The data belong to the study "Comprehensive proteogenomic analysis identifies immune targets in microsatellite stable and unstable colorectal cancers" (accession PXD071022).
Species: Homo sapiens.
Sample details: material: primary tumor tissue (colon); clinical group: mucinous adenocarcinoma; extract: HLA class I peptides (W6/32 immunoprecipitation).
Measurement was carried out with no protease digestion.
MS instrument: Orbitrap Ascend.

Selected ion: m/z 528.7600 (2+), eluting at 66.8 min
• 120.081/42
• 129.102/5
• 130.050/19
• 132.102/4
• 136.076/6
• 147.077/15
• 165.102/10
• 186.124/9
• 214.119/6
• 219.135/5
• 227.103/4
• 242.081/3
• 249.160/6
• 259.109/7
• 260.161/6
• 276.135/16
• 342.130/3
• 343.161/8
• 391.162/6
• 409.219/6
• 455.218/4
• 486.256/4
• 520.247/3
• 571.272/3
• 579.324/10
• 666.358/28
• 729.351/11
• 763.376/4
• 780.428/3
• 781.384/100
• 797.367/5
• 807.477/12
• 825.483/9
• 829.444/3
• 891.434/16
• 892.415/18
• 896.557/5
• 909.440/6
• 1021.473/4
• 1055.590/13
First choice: FQDSGLSRF (almost certain)
Chemical formula: C47H69N13O15
Theoretical neutral mass: 1055.5036 Da
Mass error: +1.7 ppm
Cleavages seen: 6 of 8
Source protein: Monoacylglycerol lipase ABHD2 (ABHD2, P08910)
Protein's organism: Homo sapiens
Precursor neutral mass: 1055.505 Da
Peak identities: y3 at 409.219, y5 at 579.324, y6 at 666.358, y7 at 781.384, y8 at 909.440, b2 at 276.135, b3 at 391.162, b8 at 891.434, y7-H2O at 763.376, y8-NH3 at 892.415, b2-NH3 at 259.109, precursor-NH3^2 at 520.247, Imm-F at 120.081